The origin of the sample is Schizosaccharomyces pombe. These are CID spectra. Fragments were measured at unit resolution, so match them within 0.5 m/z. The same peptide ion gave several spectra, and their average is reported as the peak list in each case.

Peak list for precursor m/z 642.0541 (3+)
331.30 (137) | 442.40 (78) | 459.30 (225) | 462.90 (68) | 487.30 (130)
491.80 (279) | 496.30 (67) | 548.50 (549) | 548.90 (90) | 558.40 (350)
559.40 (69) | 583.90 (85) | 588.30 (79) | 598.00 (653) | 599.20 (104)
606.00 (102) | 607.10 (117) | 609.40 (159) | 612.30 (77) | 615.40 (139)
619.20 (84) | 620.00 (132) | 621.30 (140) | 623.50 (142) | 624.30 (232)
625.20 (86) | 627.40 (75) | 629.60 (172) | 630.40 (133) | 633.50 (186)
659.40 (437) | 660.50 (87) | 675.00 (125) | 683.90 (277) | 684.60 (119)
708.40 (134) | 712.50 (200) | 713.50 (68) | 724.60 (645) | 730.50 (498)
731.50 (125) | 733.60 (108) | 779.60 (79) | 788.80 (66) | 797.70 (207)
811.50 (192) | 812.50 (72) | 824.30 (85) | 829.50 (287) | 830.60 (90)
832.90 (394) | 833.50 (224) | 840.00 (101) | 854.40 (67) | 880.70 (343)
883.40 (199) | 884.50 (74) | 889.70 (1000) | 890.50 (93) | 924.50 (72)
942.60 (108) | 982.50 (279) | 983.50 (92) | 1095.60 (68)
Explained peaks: 889.70: b18(2+); 598.00: b12(2+); 724.60: b15-H2O(2+); 548.50: b11(2+); 730.50: y7; 659.40: y6; 832.90: b17(2+); 558.40: y5; 880.70: b18-H2O(2+); 829.50: y8; 982.50: b10; 491.80: b10(2+); 683.90: b14(2+); 459.30: y4; 797.70: b16(2+); 883.40: b9; 811.50: y8-H2O; 633.50: b13(2+); 331.30: y3; 487.30: b5; 731.50: y7 isotope; 675.00: b14-H2O(2+); 942.60: y9; 733.60: b15(2+); 840.00: y16(2+); 983.50: b10 isotope; 830.60: y8 isotope; 660.50: y6 isotope; 884.50: b9 isotope; 924.50: y9-H2O; 559.40: y5 isotope; 462.90: y9-H2O(2+); 1095.60: b11
Matches:
1) TSGLKPDAIVIVATVQALK - 0.99
Species: Schizosaccharomyces pombe